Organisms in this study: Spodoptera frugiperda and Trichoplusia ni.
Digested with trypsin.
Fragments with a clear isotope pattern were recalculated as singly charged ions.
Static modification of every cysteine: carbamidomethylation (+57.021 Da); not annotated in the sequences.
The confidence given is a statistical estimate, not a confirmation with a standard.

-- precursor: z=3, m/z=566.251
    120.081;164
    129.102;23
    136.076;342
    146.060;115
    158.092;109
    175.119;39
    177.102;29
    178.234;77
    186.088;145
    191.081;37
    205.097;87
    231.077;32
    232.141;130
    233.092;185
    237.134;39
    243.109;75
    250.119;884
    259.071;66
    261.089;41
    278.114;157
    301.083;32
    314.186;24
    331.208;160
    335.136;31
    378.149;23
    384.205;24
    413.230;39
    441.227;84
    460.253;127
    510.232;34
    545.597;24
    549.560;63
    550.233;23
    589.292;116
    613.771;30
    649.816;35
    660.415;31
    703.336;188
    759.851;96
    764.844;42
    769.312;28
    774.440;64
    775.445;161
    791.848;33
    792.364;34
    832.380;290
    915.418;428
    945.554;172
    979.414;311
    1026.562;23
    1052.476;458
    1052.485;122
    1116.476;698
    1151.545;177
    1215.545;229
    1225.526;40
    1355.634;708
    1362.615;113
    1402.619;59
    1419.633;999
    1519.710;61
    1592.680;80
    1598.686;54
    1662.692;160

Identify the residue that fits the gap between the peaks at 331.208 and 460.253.
The residue matching the gap of 129.045 is glutamate (E), residue mass 129.043.

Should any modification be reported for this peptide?
Yes, it bears oxidation on M7.

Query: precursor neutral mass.
(m/z − 1.00728) × 3 = 1695.731 Da.

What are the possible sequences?
NYGFVHM[Oxidation]ENEEVGR - 99%

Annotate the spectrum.
imm F: 120.081
imm Y: 136.076
y(1)-NH3: 158.092
y(1): 175.119
internal GF-CO: 177.102
internal GF: 205.097
y(2): 232.141
internal VH: 237.134
a(2): 250.119
b(2)-NH3: 261.089
b(2): 278.114
y(3)-NH3: 314.186
y(3): 331.208
b(3): 335.136
internal FVH: 384.205
internal GFVH: 441.227
y(4): 460.253
y(9)-NH3²⁺: 550.233
y(5): 589.292
y(6): 703.336
y(13)-CH4SO²⁺: 759.851
y(13)²⁺: 791.848
y(7): 832.380
y(8)-CH4SO: 915.418
y(8): 979.414
y(9)-CH4SO: 1052.476
y(9): 1116.476
y(10)-CH4SO: 1151.545
y(10): 1215.545
y(12)-CH4SO: 1355.634
y(11): 1362.615
y(12)-NH3: 1402.619
y(12): 1419.633